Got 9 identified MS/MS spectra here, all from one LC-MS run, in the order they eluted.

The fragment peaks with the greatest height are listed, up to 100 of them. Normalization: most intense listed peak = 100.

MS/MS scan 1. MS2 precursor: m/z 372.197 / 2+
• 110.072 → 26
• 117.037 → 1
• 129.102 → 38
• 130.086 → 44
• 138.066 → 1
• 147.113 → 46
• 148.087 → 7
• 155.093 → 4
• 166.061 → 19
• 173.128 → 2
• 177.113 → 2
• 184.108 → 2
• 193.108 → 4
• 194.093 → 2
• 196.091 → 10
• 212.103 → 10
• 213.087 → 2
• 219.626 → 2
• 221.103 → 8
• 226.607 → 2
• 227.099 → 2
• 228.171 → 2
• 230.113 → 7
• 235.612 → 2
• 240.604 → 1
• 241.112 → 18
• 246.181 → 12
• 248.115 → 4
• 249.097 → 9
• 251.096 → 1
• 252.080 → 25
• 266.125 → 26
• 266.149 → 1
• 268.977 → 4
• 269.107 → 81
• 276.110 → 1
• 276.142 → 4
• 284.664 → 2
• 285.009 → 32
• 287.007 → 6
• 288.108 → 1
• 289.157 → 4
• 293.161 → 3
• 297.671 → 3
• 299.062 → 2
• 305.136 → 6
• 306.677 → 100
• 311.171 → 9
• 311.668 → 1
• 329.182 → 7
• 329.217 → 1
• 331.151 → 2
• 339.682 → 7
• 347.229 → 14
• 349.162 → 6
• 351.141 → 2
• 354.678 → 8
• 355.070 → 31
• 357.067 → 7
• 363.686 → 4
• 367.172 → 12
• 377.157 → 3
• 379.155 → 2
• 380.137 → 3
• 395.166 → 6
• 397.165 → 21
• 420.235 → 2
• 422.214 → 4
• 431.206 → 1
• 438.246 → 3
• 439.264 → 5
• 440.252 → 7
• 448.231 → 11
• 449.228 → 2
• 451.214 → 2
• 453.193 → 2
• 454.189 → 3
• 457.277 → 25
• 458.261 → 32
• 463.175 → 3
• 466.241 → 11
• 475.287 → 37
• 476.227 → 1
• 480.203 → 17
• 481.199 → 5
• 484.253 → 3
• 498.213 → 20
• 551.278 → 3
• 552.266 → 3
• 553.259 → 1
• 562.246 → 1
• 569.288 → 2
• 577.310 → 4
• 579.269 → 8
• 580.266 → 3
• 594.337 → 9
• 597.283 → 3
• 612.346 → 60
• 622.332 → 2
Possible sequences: {"MHQTVK": "99%"}
Mods: none; Calculated mass: 742.3796 Da; Order not shown by the fragments: none
Peak assignments:
| m/z | ion |
|---|---|
| 110.072 | imm(H) |
| 129.102 | y1-H2O |
| 130.086 | y1-NH3 |
| 147.113 | y1 |
| 212.103 | int. QT-H2O |
| 228.171 | y2-H2O |
| 230.113 | int. QT |
| 240.604 | b4-H2O++ |
| 241.112 | a2 |
| 246.181 | y2 |
| 251.096 | b2-H2O |
| 266.125 | int. HQ |
| 269.107 | b2 |
| 297.671 | y5-H2O++ |
| 306.677 | y5++ |
| 311.171 | int. QTV-H2O |
| 329.182 | int. QTV |
| 329.217 | y3-H2O |
| 347.229 | y3 |
| 349.162 | int. HQT-H2O |
| 363.686 | parent-NH3++ |
| 367.172 | int. HQT |
| 379.155 | b3-H2O |
| 380.137 | b3-NH3 |
| 397.165 | b3 |
| 457.277 | y4-H2O |
| 458.261 | y4-NH3 |
| 466.241 | int. HQTV |
| 475.287 | y4 |
| 480.203 | b4-H2O |
| 498.213 | b4 |
| 569.288 | a5 |
| 579.269 | b5-H2O |
| 594.337 | y5-H2O |
| 597.283 | b5 |
| 612.346 | y5 |

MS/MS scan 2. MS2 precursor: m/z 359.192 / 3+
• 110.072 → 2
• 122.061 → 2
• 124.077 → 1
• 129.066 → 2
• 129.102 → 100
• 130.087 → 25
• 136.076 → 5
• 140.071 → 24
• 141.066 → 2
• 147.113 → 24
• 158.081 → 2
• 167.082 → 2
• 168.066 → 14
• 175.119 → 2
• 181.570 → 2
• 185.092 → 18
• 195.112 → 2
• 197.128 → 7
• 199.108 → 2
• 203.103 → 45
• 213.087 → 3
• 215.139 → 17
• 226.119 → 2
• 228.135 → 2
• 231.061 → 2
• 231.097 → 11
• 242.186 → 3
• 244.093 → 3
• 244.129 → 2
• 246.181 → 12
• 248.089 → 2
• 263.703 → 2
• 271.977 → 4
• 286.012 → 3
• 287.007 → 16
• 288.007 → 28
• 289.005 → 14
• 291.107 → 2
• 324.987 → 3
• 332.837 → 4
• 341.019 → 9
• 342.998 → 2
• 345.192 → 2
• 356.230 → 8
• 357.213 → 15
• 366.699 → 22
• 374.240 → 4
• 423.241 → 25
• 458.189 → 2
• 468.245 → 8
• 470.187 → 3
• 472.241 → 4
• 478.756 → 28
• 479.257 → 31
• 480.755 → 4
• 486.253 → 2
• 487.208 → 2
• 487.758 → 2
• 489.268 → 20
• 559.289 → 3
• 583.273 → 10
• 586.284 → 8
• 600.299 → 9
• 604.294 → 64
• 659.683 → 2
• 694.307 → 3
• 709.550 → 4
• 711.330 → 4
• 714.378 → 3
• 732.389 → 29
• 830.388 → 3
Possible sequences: {"TELKDDQVK": "99%"}
Mods: none; Calculated mass: 1074.5557 Da; Order not shown by the fragments: none
Peak assignments:
| m/z | ion |
|---|---|
| 129.102 | y1-H2O |
| 130.087 | y1-NH3 |
| 147.113 | y1 |
| 203.103 | a2 |
| 213.087 | b2-H2O |
| 228.135 | int. QV |
| 231.061 | int. DD |
| 231.097 | b2 |
| 242.186 | int. LK |
| 244.093 | int. DQ |
| 244.129 | int. KD |
| 246.181 | y2 |
| 356.230 | y3-H2O |
| 357.213 | y3-NH3 |
| 366.699 | y6++ |
| 374.240 | y3 |
| 423.241 | y7++ |
| 458.189 | int. DDQV |
| 472.241 | y4-NH3 |
| 478.756 | y8-H2O++ |
| 479.257 | y8-H2O++ 13C |
| 486.253 | int. ELKD |
| 487.758 | y8++ |
| 489.268 | y4 |
| 586.284 | y5-H2O |
| 604.294 | y5 |
| 714.378 | y6-H2O |
| 732.389 | y6 |
| 830.388 | b7 |

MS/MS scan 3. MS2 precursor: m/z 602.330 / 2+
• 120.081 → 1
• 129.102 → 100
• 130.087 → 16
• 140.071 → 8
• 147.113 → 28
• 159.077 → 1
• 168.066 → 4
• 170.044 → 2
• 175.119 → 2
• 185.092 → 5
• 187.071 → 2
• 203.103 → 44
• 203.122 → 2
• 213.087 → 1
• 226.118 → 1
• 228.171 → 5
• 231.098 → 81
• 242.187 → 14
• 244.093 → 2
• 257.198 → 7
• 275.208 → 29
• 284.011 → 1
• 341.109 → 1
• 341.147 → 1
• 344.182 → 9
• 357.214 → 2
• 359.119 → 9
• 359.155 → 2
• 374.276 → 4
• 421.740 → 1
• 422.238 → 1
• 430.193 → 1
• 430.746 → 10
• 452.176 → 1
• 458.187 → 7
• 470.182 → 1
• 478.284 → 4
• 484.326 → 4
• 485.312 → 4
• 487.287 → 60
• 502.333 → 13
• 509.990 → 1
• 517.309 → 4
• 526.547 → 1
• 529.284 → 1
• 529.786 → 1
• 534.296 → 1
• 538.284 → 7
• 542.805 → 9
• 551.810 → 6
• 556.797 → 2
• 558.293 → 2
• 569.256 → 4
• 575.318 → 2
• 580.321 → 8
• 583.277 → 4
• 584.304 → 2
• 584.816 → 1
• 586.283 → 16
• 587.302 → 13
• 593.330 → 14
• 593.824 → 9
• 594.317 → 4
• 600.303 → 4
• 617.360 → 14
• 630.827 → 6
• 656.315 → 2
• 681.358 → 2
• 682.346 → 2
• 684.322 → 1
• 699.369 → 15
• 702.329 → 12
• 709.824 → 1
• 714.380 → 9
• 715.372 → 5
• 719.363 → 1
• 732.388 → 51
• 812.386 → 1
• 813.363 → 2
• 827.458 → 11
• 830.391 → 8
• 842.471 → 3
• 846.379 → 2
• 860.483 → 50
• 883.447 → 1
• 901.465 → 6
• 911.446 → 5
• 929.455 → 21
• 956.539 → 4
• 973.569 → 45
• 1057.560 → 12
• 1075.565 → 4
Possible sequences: {"TELKDDQVKK": "99%"}
Mods: none; Calculated mass: 1202.6507 Da; Order not shown by the fragments: none
Peak assignments:
| m/z | ion |
|---|---|
| 129.102 | y1-H2O |
| 130.087 | y1-NH3 |
| 147.113 | y1 |
| 203.103 | a2 |
| 213.087 | b2-H2O |
| 228.171 | int. VK |
| 231.098 | b2 |
| 242.187 | int. LK |
| 244.093 | int. DQ |
| 257.198 | y2-H2O |
| 275.208 | y2 |
| 344.182 | b3 |
| 357.214 | int. LKD |
| 359.119 | int. DDQ |
| 359.155 | int. KDD |
| 374.276 | y3 |
| 421.740 | y7-H2O++ |
| 422.238 | y7-NH3++ |
| 430.746 | y7++ |
| 458.187 | int. DDQV |
| 478.284 | y8-H2O++ |
| 484.326 | y4-H2O |
| 485.312 | y4-NH3 |
| 487.287 | y8++ |
| 502.333 | y4 |
| 529.284 | b9++ |
| 529.786 | b9++ 13C |
| 542.805 | y9-H2O++ |
| 551.810 | y9++ |
| 587.302 | b5 |
| 593.330 | parent-H2O++ |
| 593.824 | parent-NH3++ |
| 617.360 | y5 |
| 684.322 | b6-H2O |
| 702.329 | b6 |
| 714.380 | y6-H2O |
| 732.388 | y6 |
| 812.386 | b7-H2O |
| 813.363 | b7-NH3 |
| 830.391 | b7 |
| 842.471 | y7-H2O |
| 860.483 | y7 |
| 901.465 | a8 |
| 911.446 | b8-H2O |
| 929.455 | b8 |
| 956.539 | y8-NH3 |
| 973.569 | y8 |
| 1057.560 | b9 |

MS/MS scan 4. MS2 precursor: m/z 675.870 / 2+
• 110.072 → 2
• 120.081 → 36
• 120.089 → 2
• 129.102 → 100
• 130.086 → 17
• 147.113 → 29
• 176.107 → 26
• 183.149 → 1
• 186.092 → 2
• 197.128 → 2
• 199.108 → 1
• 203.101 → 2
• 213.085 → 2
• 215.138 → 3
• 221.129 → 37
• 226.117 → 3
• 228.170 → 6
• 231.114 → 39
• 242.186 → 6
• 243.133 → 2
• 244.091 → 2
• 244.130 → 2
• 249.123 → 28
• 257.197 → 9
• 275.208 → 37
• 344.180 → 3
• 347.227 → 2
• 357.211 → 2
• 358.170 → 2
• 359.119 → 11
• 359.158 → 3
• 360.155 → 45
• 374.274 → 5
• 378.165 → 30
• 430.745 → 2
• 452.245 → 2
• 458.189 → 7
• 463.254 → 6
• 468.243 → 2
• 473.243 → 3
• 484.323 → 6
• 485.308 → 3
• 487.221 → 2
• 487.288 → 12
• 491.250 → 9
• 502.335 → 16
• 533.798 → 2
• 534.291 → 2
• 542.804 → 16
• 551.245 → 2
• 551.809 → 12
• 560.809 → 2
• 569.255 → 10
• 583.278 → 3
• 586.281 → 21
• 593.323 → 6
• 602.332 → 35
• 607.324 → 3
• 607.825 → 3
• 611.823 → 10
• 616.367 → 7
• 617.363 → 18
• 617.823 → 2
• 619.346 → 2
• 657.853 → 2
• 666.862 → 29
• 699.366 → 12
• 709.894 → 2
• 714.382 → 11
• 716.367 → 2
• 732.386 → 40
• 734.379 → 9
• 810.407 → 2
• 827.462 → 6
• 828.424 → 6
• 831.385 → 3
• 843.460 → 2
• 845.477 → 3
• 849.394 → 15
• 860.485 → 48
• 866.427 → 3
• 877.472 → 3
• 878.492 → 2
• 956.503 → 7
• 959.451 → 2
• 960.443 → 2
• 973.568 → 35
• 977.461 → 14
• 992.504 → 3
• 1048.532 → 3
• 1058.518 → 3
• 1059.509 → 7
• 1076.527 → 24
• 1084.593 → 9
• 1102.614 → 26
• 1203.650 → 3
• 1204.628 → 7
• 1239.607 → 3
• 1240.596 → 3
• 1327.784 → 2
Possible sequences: {"FTELKDDQVKK": "99%"}
Mods: none; Calculated mass: 1349.7191 Da; Order not shown by the fragments: none
Peak assignments:
| m/z | ion |
|---|---|
| 120.081 | imm(F) |
| 129.102 | y1-H2O |
| 130.086 | y1-NH3 |
| 147.113 | y1 |
| 215.138 | int. EL-CO |
| 221.129 | a2 |
| 228.170 | int. VK |
| 231.114 | b2-H2O |
| 242.186 | int. LK |
| 243.133 | int. EL |
| 244.091 | int. DQ |
| 244.130 | int. KD |
| 249.123 | b2 |
| 257.197 | y2-H2O |
| 275.208 | y2 |
| 344.180 | int. TEL |
| 357.211 | int. LKD |
| 359.119 | int. DDQ |
| 359.158 | int. KDD |
| 360.155 | b3-H2O |
| 374.274 | y3 |
| 378.165 | b3 |
| 430.745 | y7++ |
| 458.189 | int. DDQV |
| 463.254 | a4 |
| 473.243 | b4-H2O |
| 484.323 | y4-H2O |
| 485.308 | y4-NH3 |
| 487.288 | y8++ |
| 491.250 | b4 |
| 502.335 | y4 |
| 542.804 | y9-H2O++ |
| 551.809 | y9++ |
| 593.323 | y10-H2O++ |
| 602.332 | y10++ |
| 617.363 | y5 |
| 619.346 | b5 |
| 666.862 | parent-H2O++ |
| 714.382 | y6-H2O |
| 716.367 | b6-H2O |
| 732.386 | y6 |
| 734.379 | b6 |
| 831.385 | b7-H2O |
| 843.460 | y7-NH3 |
| 849.394 | b7 |
| 860.485 | y7 |
| 959.451 | b8-H2O |
| 973.568 | y8 |
| 977.461 | b8 |
| 1048.532 | a9 |
| 1058.518 | b9-H2O |
| 1059.509 | b9-NH3 |
| 1076.527 | b9 |
| 1084.593 | y9-H2O |
| 1102.614 | y9 |
| 1203.650 | y10 |
| 1204.628 | b10 |

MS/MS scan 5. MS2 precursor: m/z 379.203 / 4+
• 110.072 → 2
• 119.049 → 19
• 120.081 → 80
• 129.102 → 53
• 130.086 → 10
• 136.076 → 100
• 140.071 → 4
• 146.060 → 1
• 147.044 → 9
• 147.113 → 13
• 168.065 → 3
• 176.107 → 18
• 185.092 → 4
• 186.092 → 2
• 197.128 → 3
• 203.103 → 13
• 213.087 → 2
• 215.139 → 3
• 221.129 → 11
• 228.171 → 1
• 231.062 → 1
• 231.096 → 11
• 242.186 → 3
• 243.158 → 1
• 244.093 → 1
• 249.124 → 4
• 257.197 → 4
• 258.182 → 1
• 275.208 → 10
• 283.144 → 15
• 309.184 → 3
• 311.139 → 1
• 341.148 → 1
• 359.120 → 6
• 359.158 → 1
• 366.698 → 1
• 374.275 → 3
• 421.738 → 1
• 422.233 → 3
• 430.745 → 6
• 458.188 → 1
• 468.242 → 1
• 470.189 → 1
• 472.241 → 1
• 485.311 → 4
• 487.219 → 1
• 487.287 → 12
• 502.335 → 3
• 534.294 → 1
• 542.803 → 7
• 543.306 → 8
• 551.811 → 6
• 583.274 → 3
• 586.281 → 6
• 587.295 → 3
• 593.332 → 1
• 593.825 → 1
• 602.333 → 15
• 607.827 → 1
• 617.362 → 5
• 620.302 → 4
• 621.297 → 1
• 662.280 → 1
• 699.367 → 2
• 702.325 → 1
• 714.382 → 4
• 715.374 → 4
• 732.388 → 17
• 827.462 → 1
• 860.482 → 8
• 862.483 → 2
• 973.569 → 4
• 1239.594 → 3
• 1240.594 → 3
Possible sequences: {"YFTELKDDQVKK": "99%"}
Mods: none; Calculated mass: 1512.7824 Da; Order not shown by the fragments: Y1-F2
Peak assignments:
| m/z | ion |
|---|---|
| 120.081 | imm(F) |
| 129.102 | y1-H2O |
| 130.086 | y1-NH3 |
| 136.076 | imm(Y) |
| 147.113 | y1 |
| 203.103 | int. TE-CO |
| 213.087 | int. TE-H2O |
| 221.129 | int. FT-CO |
| 228.171 | int. VK |
| 231.062 | int. DD |
| 231.096 | int. TE |
| 242.186 | int. LK |
| 243.158 | y4-NH3++ |
| 244.093 | int. DQ |
| 249.124 | int. FT |
| 257.197 | y2-H2O |
| 258.182 | y2-NH3 |
| 275.208 | y2 |
| 283.144 | a2 |
| 309.184 | y5++ |
| 311.139 | b2 |
| 359.120 | int. DDQ |
| 359.158 | int. KDD |
| 366.698 | y6++ |
| 374.275 | y3 |
| 421.738 | y7-H2O++ |
| 422.233 | y7-NH3++ |
| 430.745 | y7++ |
| 458.188 | int. DDQV |
| 472.241 | int. LKDD |
| 485.311 | y4-NH3 |
| 487.287 | y8++ |
| 502.335 | y4 |
| 542.803 | y9-H2O++ |
| 543.306 | y9-H2O++ 13C |
| 551.811 | y9++ |
| 593.332 | y10-H2O++ |
| 593.825 | y10-NH3++ |
| 602.333 | y10++ |
| 617.362 | y5 |
| 620.302 | b10++ |
| 714.382 | y6-H2O |
| 732.388 | y6 |
| 860.482 | y7 |
| 973.569 | y8 |
| 1239.594 | b10 |
| 1240.594 | b10 13C |

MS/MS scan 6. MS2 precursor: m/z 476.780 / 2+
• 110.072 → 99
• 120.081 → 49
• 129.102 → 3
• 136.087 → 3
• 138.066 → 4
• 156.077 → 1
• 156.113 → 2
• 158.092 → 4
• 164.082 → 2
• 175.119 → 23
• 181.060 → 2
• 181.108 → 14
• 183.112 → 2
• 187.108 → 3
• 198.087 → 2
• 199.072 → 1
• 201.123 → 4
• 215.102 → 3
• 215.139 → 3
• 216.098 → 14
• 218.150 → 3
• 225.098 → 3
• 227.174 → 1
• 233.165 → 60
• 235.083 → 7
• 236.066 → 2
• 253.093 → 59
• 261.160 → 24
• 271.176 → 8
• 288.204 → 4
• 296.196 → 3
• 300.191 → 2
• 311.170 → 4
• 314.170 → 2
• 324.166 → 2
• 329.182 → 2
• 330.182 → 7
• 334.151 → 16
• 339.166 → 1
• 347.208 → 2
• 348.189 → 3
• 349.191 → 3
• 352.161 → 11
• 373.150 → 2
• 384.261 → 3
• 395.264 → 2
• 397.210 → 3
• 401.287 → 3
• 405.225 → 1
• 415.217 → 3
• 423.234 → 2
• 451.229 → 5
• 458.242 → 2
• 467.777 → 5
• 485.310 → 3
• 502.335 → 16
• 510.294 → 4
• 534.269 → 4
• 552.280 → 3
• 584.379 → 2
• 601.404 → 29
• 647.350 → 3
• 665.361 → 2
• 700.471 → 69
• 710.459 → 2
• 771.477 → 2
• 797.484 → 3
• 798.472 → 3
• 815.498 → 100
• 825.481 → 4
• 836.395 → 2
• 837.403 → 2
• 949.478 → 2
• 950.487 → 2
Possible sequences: {"HDVVTLLR": "99%"}
Mods: none; Calculated mass: 951.5502 Da; Order not shown by the fragments: none
Peak assignments:
| m/z | ion |
|---|---|
| 110.072 | imm(H) |
| 158.092 | y1-NH3 |
| 175.119 | y1 |
| 183.112 | int. VT-H2O |
| 187.108 | int. DV-CO |
| 201.123 | int. VT |
| 215.102 | int. DV |
| 215.139 | int. TL |
| 225.098 | a2 |
| 227.174 | int. LL |
| 235.083 | b2-H2O |
| 253.093 | b2 |
| 271.176 | y2-NH3 |
| 288.204 | y2 |
| 300.191 | int. VVT |
| 314.170 | int. DVV |
| 324.166 | a3 |
| 334.151 | b3-H2O |
| 352.161 | b3 |
| 384.261 | y3-NH3 |
| 401.287 | y3 |
| 415.217 | int. DVVT |
| 423.234 | a4 |
| 451.229 | b4 |
| 467.777 | parent-H2O++ |
| 485.310 | y4-NH3 |
| 502.335 | y4 |
| 534.269 | b5-H2O |
| 552.280 | b5 |
| 584.379 | y5-NH3 |
| 601.404 | y5 |
| 647.350 | b6-H2O |
| 665.361 | b6 |
| 700.471 | y6 |
| 797.484 | y7-H2O |
| 798.472 | y7-NH3 |
| 815.498 | y7 |

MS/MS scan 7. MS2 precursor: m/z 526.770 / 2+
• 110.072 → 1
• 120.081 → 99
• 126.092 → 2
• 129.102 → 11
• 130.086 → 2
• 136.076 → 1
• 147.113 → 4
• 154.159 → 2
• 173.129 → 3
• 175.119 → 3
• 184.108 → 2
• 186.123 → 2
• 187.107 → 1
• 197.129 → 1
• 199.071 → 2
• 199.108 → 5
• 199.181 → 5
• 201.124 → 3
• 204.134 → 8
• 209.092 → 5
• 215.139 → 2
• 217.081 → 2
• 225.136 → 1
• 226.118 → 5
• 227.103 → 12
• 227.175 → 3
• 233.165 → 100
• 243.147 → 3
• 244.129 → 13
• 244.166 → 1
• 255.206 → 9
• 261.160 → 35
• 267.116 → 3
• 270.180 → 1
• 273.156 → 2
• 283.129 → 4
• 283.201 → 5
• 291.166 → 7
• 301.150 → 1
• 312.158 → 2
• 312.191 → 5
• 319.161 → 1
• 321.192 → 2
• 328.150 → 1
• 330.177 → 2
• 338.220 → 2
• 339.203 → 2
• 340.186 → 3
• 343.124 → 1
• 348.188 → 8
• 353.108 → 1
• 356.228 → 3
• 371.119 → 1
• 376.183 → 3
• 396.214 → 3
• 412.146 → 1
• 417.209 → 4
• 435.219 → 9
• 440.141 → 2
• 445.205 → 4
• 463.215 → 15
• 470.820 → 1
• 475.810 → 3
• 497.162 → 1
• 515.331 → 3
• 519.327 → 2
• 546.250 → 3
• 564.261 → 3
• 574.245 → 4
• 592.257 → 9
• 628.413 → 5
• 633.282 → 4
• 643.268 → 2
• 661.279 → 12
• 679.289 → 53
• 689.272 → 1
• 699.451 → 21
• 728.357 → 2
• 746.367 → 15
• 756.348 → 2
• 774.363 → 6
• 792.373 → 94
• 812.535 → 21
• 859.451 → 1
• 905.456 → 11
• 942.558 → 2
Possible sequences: {"FLLSEDGSGK": "90%"}
Mods: none; Calculated mass: 1051.5186 Da; Order not shown by the fragments: none
Peak assignments:
| m/z | ion |
|---|---|
| 120.081 | imm(F) |
| 129.102 | y1-H2O |
| 130.086 | y1-NH3 |
| 147.113 | y1 |
| 173.129 | int. LS-CO |
| 186.123 | y2-H2O |
| 187.107 | y2-NH3 |
| 199.071 | int. SE-H2O |
| 199.181 | int. LL-CO |
| 201.124 | int. LS |
| 204.134 | y2 |
| 217.081 | int. SE |
| 227.175 | int. LL |
| 233.165 | a2 |
| 243.147 | b2-H2O |
| 261.160 | b2 |
| 273.156 | y3-H2O |
| 291.166 | y3 |
| 330.177 | y4-H2O |
| 348.188 | y4 |
| 445.205 | y5-H2O |
| 463.215 | y5 |
| 574.245 | y6-H2O |
| 592.257 | y6 |
| 661.279 | y7-H2O |
| 679.289 | y7 |
| 774.363 | y8-H2O |
| 792.373 | y8 |
| 905.456 | y9 |

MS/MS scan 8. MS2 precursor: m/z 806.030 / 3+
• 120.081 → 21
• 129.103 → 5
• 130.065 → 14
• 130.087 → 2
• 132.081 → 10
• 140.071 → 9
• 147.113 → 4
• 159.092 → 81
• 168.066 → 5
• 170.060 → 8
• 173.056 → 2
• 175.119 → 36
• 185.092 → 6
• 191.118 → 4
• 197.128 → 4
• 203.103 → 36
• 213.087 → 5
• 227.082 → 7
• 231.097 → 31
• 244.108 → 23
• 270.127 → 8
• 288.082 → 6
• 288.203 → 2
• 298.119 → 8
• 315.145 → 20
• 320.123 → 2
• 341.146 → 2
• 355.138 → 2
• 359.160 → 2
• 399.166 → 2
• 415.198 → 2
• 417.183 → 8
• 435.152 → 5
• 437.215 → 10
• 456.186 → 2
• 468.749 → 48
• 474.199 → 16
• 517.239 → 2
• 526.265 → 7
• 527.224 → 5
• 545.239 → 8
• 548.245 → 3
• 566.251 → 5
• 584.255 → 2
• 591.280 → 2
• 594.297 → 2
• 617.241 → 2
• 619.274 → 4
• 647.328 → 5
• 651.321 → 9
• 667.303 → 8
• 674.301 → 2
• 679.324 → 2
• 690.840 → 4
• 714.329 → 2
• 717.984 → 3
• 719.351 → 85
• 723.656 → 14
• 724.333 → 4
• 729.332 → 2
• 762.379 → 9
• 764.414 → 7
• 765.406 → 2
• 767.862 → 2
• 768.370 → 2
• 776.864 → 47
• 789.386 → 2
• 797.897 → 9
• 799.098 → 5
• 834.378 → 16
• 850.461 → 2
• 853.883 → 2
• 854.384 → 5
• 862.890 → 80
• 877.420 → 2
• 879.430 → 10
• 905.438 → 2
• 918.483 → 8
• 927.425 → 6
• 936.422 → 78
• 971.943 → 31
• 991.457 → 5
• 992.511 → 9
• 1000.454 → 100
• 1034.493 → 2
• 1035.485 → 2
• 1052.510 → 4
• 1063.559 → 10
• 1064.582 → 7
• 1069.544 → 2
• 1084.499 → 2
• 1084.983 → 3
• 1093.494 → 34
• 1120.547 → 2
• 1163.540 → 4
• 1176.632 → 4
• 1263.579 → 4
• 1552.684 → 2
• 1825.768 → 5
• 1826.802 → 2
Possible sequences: {"TEWGAFGDDGSLEDIRTEFDR": "99%"}
Mods: none; Calculated mass: 2415.0615 Da; Order not shown by the fragments: T1-E2, L12-E13, I15-R16, F19-D20
Peak assignments:
| m/z | ion |
|---|---|
| 120.081 | imm(F) |
| 159.092 | imm(W) |
| 173.056 | int. GD |
| 175.119 | y1 |
| 203.103 | a2 |
| 213.087 | b2-H2O |
| 231.097 | b2 |
| 244.108 | int. WG |
| 288.082 | int. GDD |
| 315.145 | int. WGA |
| 320.123 | int. FGD |
| 399.166 | b3-H2O |
| 417.183 | b3 |
| 435.152 | int. FGDD |
| 437.215 | y3 |
| 456.186 | b4-H2O |
| 468.749 | y7++ |
| 474.199 | b4 |
| 517.239 | a5 |
| 526.265 | y8++ |
| 527.224 | b5-H2O |
| 545.239 | b5 |
| 548.245 | y4-H2O |
| 566.251 | y4 |
| 647.328 | y10++ |
| 667.303 | y5 |
| 674.301 | b6-H2O |
| 690.840 | y11++ |
| 719.351 | y12++ |
| 729.332 | y19+++ |
| 767.862 | y13-H2O++ |
| 768.370 | y13-H2O++ 13C |
| 776.864 | y13++ |
| 834.378 | y14++ |
| 853.883 | y15-H2O++ |
| 854.384 | y15-NH3++ |
| 862.890 | y15++ |
| 918.483 | y7-H2O |
| 927.425 | y16-H2O++ |
| 936.422 | y16++ |
| 971.943 | y17++ |
| 991.457 | y18-H2O++ |
| 1000.454 | y18++ |
| 1034.493 | y8-NH3 |
| 1084.499 | y19-H2O++ |
| 1084.983 | y19-NH3++ |
| 1093.494 | y19++ |
| 1163.540 | y9-NH3 |

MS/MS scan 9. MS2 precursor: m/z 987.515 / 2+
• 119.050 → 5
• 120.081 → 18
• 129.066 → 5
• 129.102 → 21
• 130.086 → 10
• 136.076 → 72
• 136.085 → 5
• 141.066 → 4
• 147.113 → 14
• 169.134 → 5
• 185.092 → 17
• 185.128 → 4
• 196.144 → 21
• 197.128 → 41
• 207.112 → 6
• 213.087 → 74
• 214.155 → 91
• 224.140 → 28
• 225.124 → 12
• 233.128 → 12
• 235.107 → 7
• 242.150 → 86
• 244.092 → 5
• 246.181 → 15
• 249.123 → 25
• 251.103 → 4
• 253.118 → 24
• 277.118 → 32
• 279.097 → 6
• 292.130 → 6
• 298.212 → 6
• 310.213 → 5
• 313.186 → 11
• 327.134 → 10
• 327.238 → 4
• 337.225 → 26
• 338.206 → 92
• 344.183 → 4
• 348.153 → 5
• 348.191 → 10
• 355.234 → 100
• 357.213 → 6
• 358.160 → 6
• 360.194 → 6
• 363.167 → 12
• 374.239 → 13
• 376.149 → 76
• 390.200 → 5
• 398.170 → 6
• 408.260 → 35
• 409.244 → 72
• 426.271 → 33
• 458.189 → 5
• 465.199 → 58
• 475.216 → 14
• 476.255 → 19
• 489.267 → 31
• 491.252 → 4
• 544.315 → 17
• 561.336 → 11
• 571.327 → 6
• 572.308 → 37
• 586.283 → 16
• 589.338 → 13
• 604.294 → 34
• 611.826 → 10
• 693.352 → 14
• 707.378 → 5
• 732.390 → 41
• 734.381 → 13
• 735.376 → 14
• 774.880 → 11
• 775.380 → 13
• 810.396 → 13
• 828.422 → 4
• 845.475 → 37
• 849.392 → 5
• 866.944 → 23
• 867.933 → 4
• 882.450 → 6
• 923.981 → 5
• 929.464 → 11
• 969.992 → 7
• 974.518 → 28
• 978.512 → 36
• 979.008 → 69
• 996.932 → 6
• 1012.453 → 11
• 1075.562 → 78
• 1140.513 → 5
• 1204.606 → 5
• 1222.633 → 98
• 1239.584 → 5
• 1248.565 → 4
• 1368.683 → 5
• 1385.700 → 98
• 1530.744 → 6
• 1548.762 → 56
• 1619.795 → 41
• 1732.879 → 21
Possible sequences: {"QLLAYYFTELKDDQVK": "99%"}
Mods: none; Calculated mass: 1973.0146 Da; Order not shown by the fragments: Q1-L2
Peak assignments:
| m/z | ion |
|---|---|
| 120.081 | imm(F) |
| 129.102 | y1-H2O |
| 130.086 | y1-NH3 |
| 136.076 | imm(Y) |
| 147.113 | y1 |
| 185.128 | int. LA |
| 207.112 | int. AY-CO |
| 214.155 | a2 |
| 224.140 | b2-H2O |
| 225.124 | b2-NH3 |
| 235.107 | int. AY |
| 242.150 | b2 |
| 244.092 | int. DQ |
| 246.181 | y2 |
| 249.123 | int. FT |
| 298.212 | int. LLA |
| 327.134 | int. YY |
| 327.238 | a3 |
| 337.225 | b3-H2O |
| 338.206 | b3-NH3 |
| 344.183 | int. TEL |
| 348.191 | int. LAY |
| 355.234 | b3 |
| 357.213 | y3-NH3 |
| 374.239 | y3 |
| 398.170 | int. AYY |
| 408.260 | b4-H2O |
| 409.244 | b4-NH3 |
| 426.271 | b4 |
| 458.189 | int. DDQV |
| 489.267 | y4 |
| 491.252 | int. FTEL |
| 561.336 | a5 |
| 571.327 | b5-H2O |
| 572.308 | b5-NH3 |
| 586.283 | y5-H2O |
| 589.338 | b5 |
| 604.294 | y5 |
| 611.826 | y10++ |
| 693.352 | y11++ |
| 732.390 | y6 |
| 734.381 | b6-H2O |
| 735.376 | b6-NH3 |
| 774.880 | y12++ |
| 775.380 | y12++ 13C |
| 810.396 | y13++ |
| 845.475 | y7 |
| 866.944 | y14++ |
| 974.518 | y8 |
| 978.512 | parent-H2O++ |
| 979.008 | parent-NH3++ |
| 1075.562 | y9 |
| 1222.633 | y10 |
| 1385.700 | y11 |
| 1530.744 | y12-H2O |
| 1548.762 | y12 |
| 1619.795 | y13 |
| 1732.879 | y14 |

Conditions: Taxonomy: Homo sapiens. Precursors were fragmented using HCD.